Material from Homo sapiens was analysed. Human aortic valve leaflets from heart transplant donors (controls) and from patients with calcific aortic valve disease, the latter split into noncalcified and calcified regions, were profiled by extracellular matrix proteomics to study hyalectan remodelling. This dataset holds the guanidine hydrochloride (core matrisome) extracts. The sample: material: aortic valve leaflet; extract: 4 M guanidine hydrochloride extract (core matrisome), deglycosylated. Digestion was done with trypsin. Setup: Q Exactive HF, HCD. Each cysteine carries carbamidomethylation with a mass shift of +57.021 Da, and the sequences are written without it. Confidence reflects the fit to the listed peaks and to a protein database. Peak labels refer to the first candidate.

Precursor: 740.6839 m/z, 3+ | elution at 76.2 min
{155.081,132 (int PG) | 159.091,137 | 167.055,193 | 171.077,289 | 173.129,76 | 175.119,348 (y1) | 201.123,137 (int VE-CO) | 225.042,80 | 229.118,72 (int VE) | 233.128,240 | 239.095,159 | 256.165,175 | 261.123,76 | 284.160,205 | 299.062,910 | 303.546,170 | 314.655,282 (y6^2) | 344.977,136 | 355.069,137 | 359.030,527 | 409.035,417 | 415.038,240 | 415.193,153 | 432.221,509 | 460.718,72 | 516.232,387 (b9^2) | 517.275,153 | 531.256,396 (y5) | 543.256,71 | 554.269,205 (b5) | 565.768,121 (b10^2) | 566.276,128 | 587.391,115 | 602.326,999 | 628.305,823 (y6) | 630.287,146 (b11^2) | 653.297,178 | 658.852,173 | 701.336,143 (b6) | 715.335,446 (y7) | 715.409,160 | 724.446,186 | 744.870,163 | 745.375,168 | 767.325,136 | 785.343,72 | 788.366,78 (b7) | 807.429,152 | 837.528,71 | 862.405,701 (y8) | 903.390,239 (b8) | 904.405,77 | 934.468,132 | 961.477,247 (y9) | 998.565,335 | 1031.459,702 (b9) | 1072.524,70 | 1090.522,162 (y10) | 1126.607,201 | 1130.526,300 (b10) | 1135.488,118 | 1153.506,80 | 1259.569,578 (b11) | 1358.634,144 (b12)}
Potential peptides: {"(+26)-YGGLHFSDQVEVFSPPGSDR": 0.35}